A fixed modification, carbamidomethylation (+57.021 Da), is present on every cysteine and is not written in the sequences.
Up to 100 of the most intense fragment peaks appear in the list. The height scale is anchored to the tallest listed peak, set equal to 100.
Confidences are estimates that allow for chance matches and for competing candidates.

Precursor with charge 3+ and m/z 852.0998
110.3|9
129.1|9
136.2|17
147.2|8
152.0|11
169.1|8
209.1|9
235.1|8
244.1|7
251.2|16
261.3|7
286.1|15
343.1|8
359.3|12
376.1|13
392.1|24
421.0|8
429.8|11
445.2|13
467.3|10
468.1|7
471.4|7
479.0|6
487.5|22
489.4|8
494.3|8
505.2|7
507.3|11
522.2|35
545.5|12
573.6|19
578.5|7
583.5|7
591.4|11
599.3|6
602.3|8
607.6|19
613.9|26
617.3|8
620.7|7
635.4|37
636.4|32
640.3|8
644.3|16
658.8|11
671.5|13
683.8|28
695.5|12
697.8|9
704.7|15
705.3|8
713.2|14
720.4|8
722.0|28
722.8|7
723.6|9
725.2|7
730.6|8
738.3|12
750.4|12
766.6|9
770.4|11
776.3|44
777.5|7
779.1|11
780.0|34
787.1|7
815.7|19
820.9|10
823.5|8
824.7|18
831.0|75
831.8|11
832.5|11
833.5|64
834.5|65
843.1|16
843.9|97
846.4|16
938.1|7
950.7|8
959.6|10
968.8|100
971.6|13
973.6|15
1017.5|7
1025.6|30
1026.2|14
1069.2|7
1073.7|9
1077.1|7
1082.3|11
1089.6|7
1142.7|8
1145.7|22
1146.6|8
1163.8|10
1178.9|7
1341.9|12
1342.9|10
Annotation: 968.8 -> y18++ | 776.3 -> y21+++ | 1025.6 -> b9 or y19++ | 722.0 -> y13++ or y20+++ | 613.9 -> y17+++ or y11-H2O++ | 392.1 -> b3 | 1145.7 -> y10 | 573.6 -> y10++ | 607.6 -> b11++ | 136.2 -> immonium Y | 846.4 -> prec-H2O+++ | 973.6 -> y8 | 671.5 -> y12++ | 359.3 -> y3 | 1341.9 -> y12 | 429.8 -> y7++ | 591.4 -> a5 | 1082.3 -> y20++ | 1342.9 -> y12 13C | 1163.8 -> y21++ | 110.3 -> immonium H | 602.3 -> b5-NH3 | 705.3 -> b13++ | 730.6 -> y6 | 1146.6 -> y10 13C | 471.4 -> y4-NH3 | 505.2 -> b4 | 583.5 -> y5-H2O | 1089.6 -> b20-H2O++
Possible identities:
* IDYINPHATSTPVGDDKEIEAIR, confident
Formula: C111H176N30O39; Backbone bonds with an ion: 10 of 22; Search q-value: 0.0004; Observed mass: 2553.278 Da; Order not fixed by the main ion series: I1-D2, P6-T11, P12-V13, G14-D15, E18-E20, A21-R23

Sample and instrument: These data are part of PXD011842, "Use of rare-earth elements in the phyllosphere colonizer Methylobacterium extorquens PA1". Sampled organism(s): Methylorubrum extorquens PA1. Peptides were generated by digestion with trypsin. Peptides were fragmented with HCD and the spectra were recorded on Orbitrap Fusion. Fragments were measured at unit resolution, so match them within 0.5 m/z.